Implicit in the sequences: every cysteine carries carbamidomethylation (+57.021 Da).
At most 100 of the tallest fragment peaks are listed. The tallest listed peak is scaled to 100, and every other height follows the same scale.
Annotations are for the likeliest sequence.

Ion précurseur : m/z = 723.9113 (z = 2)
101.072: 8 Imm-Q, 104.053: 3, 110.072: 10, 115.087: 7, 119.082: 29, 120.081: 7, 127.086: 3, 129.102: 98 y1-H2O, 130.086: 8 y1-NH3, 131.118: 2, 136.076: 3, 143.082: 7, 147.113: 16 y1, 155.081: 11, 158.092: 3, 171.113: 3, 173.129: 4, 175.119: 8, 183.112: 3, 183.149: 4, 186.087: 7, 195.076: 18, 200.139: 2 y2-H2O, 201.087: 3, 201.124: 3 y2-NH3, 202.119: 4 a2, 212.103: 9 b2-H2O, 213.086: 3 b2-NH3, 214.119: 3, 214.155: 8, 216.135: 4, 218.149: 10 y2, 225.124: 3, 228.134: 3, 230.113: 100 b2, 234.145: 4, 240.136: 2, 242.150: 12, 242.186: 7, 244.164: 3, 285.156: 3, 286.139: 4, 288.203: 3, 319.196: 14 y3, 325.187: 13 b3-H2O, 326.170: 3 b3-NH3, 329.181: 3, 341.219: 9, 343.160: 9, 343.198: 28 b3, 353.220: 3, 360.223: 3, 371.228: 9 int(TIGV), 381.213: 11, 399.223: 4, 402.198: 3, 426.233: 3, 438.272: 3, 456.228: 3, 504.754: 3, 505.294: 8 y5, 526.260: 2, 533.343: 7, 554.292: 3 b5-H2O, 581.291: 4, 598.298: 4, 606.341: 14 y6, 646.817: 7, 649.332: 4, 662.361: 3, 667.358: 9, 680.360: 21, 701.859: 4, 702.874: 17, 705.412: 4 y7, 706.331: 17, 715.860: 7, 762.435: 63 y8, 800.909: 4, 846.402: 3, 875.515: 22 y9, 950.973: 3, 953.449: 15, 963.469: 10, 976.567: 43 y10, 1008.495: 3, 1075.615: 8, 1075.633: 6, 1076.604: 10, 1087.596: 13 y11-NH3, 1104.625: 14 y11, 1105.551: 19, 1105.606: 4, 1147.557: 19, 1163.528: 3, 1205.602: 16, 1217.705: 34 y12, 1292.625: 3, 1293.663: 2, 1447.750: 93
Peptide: TQLQTIGVTSVTAK
How sure: very strong
Calculated monoisotopic mass: 1445.8090 Da; Precursor mass error: -0.6 ppm; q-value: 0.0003; Stretches of unproven order: T1-Q2, S10-V11

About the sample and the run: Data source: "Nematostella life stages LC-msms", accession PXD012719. Sample from Nematostella vectensis. Peptides were generated by digestion with trypsin. The instrument was Q Exactive. Peaks come from MaxQuant's processed lists, in which most multiply charged fragments are given as 1+.